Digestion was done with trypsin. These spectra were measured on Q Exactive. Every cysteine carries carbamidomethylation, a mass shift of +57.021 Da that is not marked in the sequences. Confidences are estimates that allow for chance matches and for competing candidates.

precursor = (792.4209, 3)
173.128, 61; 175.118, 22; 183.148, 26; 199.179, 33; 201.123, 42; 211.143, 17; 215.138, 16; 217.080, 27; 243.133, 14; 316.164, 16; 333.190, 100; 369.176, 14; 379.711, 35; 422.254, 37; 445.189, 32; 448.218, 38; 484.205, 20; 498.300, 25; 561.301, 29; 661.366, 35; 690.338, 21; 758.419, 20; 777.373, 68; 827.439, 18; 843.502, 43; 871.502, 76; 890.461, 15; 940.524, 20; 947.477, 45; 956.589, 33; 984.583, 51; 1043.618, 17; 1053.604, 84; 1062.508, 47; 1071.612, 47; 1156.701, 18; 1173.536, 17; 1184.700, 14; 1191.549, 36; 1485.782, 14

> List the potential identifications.
LLDRYPILSIEDGLSELDWK (99%)

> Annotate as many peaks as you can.
333.19	y2
448.22	y3
561.30	y4
690.34	y5
777.37	y6
890.46	y7
947.48	y8
1062.51	y9
1191.55	y10
498.30	b4
661.37	b5
758.42	b6
379.71	b6²⁺
871.50	b7
984.58	b8
1071.61	b9
1184.70	b10
1485.78	b13
316.16	y2-NH3
1173.54	y10-H2O
1053.60	b9-H2O
199.18	a2
843.50	a7
956.59	a8
1043.62	a9
1156.70	a10
173.13	int(LS-CO)
183.15	int(PI-CO)
201.12	int(LS)
211.14	int(PI)
215.14	int(IE-CO)
217.08	int(SE)
243.13	int(IE)
445.19	int(SIED)